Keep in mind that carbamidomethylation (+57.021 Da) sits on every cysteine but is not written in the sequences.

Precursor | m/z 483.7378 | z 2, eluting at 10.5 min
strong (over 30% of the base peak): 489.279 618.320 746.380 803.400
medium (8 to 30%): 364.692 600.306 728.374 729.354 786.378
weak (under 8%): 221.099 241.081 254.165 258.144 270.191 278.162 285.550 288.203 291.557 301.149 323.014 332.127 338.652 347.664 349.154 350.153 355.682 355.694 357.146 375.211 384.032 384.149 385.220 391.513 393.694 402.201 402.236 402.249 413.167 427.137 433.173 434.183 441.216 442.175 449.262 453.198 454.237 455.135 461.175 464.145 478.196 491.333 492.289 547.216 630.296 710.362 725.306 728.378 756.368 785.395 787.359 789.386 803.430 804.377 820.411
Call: YGQESNIR, secure, 99%
Mods: none; Molecular formula: C40H63N13O15; Precursor mass error: +4.5 ppm; Share of listed intensity explained: 78%; Bonds covered: 6 of 7; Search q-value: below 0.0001; Protein match: Transcription termination/antitermination protein NusA (nusA, Q57AA2); Observed mass: 965.461 Da; Order not fixed by the main ion series: I7-R8
Matched peaks: 803.40 y7, 618.32 y5, 489.28 y4, 746.38 y6, 786.38 y7-NH3, 364.69 y6-H2O++, 728.37 y6-H2O, 729.35 y6-NH3, 600.31 y5-H2O, 785.40 y7-H2O, 402.25 y3, 385.22 y3-NH3, 349.15 b3, 393.69 y7-NH3++, 288.20 y2, 332.13 b3-NH3, 402.20 y7++, 461.18 b4-NH3, 270.19 y2-H2O, 547.22 b5-H2O, 478.20 b4, 301.15 y5-NH3++

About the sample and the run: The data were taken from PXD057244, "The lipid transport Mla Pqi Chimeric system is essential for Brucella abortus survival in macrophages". Taxon: Brucella abortus. The sample: material: cell lysate; extract: Strep-tag affinity pull-down of MpcA (MagStrep XT beads). Cleavage enzyme: trypsin. These spectra were measured on timsTOF Pro.